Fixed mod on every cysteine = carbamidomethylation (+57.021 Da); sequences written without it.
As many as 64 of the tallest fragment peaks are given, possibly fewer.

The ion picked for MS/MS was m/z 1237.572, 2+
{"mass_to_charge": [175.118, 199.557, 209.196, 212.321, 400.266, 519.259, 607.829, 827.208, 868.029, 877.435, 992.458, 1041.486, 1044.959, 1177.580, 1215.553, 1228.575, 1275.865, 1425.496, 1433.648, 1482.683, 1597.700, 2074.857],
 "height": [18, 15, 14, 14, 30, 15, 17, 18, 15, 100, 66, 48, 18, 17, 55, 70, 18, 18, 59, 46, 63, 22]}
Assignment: TLNPRNESEPTQDDTGSLSQER (prob. 60%) or other (prob. 40%)
Observed mass: 2473.129 Da
Annotated peaks:
y1	175.12
y4	519.26
y8	877.44
y9	992.46
b9	1041.49
parent-H2O++	1228.58
y13	1433.65
b13	1482.68
b14	1597.70

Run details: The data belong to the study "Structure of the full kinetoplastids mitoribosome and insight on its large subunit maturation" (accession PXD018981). The study covers Leishmania tarentolae and Trypanosoma cruzi cruzi. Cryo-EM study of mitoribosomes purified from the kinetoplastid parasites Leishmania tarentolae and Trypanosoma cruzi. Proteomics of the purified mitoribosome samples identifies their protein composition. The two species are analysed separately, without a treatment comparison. Peptides were produced with trypsin as the protease. The mass spectrometer used for acquisition was Q Exactive.